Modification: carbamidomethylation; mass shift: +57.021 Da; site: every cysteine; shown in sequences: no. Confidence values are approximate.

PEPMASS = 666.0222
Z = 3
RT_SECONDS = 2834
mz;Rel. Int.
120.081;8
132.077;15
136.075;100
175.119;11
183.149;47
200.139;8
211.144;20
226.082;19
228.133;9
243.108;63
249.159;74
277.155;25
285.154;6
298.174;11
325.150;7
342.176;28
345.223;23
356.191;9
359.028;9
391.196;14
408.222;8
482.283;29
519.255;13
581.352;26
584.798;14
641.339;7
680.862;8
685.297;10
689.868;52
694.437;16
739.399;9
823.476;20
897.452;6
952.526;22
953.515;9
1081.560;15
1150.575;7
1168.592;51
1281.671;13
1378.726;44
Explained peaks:
mz,ion
136.075,imm(Y)
249.159,a2
243.108,internal NQ
689.868,y12 2+
1168.592,y10
183.149,internal PL-CO
1378.726,y12
482.283,y4
342.176,internal NQV
581.352,y5
277.155,b2
345.223,y3
952.526,y8
823.476,y7
211.144,internal PL
694.437,y6
1081.560,y9
391.196,b3
584.798,y10 2+
1281.671,y11
519.255,b4
298.174,internal PLS
175.119,y1
685.297,internal PLSEEE
228.133,internal LN
356.191,internal LNQ
739.399,y13 2+
680.862,y12-H2O 2+
200.139,internal LN-CO
1150.575,y10-H2O
641.339,y11 2+
Top candidate: YLNQVPLSEEEIVHGLR
Confidence: 99%
Other possibilities: none
Modified residues: none | Precursor error: +1.1 ppm | Explained intensity: 90% | Bond coverage: 14 of 16 | Precursor neutral mass: 1995.045 Da

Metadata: enzyme=trypsin. Instrument: Q Exactive (fragmentation by HCD).